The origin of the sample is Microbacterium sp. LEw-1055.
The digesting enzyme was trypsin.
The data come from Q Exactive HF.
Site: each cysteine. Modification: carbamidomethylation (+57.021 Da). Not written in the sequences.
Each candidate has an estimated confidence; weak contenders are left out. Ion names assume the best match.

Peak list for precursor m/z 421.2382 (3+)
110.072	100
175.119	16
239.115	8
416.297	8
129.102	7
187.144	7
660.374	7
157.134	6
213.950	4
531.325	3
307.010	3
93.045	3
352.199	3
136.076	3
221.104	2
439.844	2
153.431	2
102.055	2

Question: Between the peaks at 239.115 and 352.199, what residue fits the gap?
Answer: Between the peaks lies a gap of 113.084, matching leucine or isoleucine (L/I), for which the residue mass is 113.084.

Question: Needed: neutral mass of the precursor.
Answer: 1260.693 Da = 3 × (m/z − 1.00728).

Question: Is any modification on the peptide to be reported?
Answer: No, there is none to report.

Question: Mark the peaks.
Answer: y1 +R = 175.119, y3 +LK = 416.297, y4 +D = 531.325, y5 +E = 660.374, b2 +HT = 239.115, b3 +L = 352.199, b2-H2O = 221.104, imm(E) = 102.055, imm(H) = 110.072

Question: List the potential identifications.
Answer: HTLLHEDLKR
Estimated confidence: 99%
Other contenders: n/a

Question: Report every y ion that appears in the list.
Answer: y1, y3, y4 and y5.

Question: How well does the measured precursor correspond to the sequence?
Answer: Calculated m/z: 421.2386; error: -0.9 ppm.

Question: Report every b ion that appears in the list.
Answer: b2 and b3.